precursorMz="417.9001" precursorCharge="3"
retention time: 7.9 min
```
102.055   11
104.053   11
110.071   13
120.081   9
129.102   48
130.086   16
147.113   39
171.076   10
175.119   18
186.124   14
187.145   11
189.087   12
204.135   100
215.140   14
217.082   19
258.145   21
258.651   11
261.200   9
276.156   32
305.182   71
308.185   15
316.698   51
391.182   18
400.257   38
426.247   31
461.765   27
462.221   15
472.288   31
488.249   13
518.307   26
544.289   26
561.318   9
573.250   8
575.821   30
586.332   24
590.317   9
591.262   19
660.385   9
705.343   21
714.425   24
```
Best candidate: TDIAHKNPSIR
Match confidence: 99%
Explained intensity: 27% | Cleavages seen: 8 of 10 | Protein: Glutamate--tRNA ligase (gltX, Q6LYI0) | Residues: 236-246 | Species: Methanococcus maripaludis
Fragment assignments:
y4	472.288
y7^2+	426.247
y10^2+	575.821
y8^2+	461.765
y9^2+	518.307
y6	714.425
y5	586.332
b2	217.082
y1	175.119
imm(H)	110.071
a2	189.087

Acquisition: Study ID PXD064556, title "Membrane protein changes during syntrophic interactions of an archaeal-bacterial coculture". The study's record names Nitratidesulfovibrio vulgaris str. Hildenborough and Methanococcus maripaludis S2. Digestion: trypsin. The instrument in this experiment was Orbitrap Exploris 480; ions were fragmented by HCD.